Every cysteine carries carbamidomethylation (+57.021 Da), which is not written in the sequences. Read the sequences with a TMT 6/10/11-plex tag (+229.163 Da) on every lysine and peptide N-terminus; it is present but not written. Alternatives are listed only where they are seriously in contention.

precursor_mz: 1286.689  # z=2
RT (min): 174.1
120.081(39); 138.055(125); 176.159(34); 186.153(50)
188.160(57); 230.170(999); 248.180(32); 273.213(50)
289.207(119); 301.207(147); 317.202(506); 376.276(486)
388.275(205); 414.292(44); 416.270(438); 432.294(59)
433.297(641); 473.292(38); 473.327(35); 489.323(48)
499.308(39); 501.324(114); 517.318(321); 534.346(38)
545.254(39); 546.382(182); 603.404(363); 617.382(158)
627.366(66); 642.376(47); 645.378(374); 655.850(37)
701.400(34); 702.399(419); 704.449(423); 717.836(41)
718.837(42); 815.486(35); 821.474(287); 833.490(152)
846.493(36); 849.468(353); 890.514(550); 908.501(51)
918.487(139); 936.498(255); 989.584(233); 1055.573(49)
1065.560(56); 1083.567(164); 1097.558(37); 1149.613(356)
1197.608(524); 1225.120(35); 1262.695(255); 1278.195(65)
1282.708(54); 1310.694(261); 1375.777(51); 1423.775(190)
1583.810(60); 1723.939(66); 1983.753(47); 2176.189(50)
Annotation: y1 = 376.28, y2 = 433.30, y3 = 546.38, y4 = 603.40, y5 = 704.45, y6 = 833.49, y7 = 890.51, y8 = 989.58, y9 = 1149.61, y10 = 1262.70, y11 = 1375.78, y14 = 1723.94, b1 = 317.20, b2 = 416.27, b3 = 517.32, b4 = 645.38, b5 = 702.40, b6 = 849.47, b7 = 936.50, b8 = 1083.57, b9 = 1197.61, b10 = 1310.69, b11 = 1423.78, b12 = 1583.81, y6-18 = 815.49, b3-18 = 499.31, b4-18 = 627.37, b7-18 = 918.49, b8-18 = 1065.56, a1 = 289.21, a2 = 388.28, a3 = 489.32, a4 = 617.38, a6 = 821.47, a7 = 908.50, a8 = 1055.57, imm(F) = 120.08, whole tag = 230.17
Best match: SVTQGFSFNILCVGETGIGK
Assignment confidence: 0.90
Mods: only the fixed ones | Intensity explained: 88% | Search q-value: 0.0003 | From protein: Septin-8 (SEPTIN8, Q92599) | Residues: 38-57 | Observed mass: 2571.363 Da

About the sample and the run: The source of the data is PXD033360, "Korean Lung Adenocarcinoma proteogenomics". Source organism: Homo sapiens. Digest: trypsin. Instrument and fragmentation method: Q Exactive, HCD.